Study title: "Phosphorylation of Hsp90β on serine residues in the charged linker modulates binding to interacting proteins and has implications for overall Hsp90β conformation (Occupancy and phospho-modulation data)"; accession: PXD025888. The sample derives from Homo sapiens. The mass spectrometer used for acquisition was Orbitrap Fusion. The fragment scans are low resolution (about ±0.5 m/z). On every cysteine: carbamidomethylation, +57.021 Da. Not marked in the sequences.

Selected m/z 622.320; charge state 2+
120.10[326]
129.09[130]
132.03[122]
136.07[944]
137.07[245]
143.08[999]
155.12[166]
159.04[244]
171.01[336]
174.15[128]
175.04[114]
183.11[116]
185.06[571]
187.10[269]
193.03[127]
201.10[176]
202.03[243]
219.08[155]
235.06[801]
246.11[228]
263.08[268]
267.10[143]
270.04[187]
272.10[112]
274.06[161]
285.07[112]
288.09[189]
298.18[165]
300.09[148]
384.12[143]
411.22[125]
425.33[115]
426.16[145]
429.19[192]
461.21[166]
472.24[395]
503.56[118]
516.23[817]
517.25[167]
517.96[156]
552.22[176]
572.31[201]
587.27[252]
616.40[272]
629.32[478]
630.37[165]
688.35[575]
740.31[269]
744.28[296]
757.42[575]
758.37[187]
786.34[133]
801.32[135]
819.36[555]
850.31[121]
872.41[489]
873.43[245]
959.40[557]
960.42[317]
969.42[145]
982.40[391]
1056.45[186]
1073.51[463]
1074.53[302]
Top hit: GLNSDQLSMLR(+10) [high, 99%]
Modified residues: a heavy SILAC label on R11
Taxon: Homo sapiens
Precursor neutral mass: 1242.625 Da
Order taken from the database: G1-L2
What each peak is:
185.06 → y(1)
298.18 → y(2)
429.19 → y(3)
516.23 → y(4)
629.32 → y(5)
757.42 → y(6)
872.41 → y(7)
959.40 → y(8)
1073.51 → y(9)
171.01 → b(2)
285.07 → b(3)
411.22 → y(3)-H2O
740.31 → y(6)-NH3
1056.45 → y(9)-NH3
267.10 → b(3)-H2O
143.08 → a(2)
587.27 → a(6)
517.25 → y(4) iso1
630.37 → y(5) iso1
758.37 → y(6) iso1
873.43 → y(7) iso1
960.42 → y(8) iso1
1074.53 → y(9) iso1